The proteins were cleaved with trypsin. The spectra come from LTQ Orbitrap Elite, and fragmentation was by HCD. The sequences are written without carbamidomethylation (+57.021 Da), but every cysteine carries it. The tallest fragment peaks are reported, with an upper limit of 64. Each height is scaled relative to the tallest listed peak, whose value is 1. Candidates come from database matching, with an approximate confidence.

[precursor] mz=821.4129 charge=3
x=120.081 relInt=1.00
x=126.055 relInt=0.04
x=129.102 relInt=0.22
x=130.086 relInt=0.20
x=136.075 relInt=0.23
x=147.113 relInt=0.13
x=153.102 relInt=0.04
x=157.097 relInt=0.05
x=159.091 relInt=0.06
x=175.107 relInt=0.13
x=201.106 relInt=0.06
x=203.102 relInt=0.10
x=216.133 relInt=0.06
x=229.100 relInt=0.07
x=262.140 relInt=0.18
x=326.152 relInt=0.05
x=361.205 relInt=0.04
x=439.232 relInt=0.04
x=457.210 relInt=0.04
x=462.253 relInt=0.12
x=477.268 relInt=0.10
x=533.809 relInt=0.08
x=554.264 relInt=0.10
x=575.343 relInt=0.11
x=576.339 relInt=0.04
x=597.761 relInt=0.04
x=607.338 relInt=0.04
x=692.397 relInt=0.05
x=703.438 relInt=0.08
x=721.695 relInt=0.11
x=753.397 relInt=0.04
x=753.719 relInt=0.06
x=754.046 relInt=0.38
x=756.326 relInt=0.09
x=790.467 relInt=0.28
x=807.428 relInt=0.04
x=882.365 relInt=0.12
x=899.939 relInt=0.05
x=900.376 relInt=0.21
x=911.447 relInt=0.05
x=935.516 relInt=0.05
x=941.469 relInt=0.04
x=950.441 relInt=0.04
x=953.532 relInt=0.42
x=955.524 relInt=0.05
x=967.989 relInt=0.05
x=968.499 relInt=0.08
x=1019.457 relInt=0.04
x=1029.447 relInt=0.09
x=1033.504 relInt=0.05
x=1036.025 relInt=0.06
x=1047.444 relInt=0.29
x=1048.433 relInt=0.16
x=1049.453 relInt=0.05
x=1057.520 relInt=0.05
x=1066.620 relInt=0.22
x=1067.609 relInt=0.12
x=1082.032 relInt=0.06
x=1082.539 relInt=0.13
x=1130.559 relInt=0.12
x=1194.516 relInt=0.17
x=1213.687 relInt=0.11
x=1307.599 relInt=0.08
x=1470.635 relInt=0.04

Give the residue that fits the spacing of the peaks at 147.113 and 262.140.
Peak-to-peak difference 115.027; matches aspartate (D), residue mass 115.027.

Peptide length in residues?
22 residues long.

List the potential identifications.
1. TTPPMLDSDGSFFLYSKLTVDK: near certain, 99%

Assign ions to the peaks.
147.113 → y1
262.140 → y2
361.205 → y3
462.253 → y4
575.343 → y5
703.438 → y6
790.467 → y7
953.532 → y8
477.268 → y8(2+)
1066.620 → y9
533.809 → y9(2+)
1213.687 → y10
607.338 → y10(2+)
911.447 → y16(2+)
967.989 → y17(2+)
1033.504 → y18(2+)
1082.032 → y19(2+)
721.695 → y19(3+)
1130.559 → y20(2+)
754.046 → y20(3+)
203.102 → b2
129.102 → y1-H2O
130.086 → y1-NH3
935.516 → y8-H2O
175.107 → a2
201.106 → int. PM-CO
216.133 → int. SK
229.100 → int. PM
326.152 → int. PPM
457.210 → int. PMLD
554.264 → int. PPMLD
120.081 → imm. F
136.075 → imm. Y
968.499 → y17(2+) 13C
1082.539 → y19(2+) 13C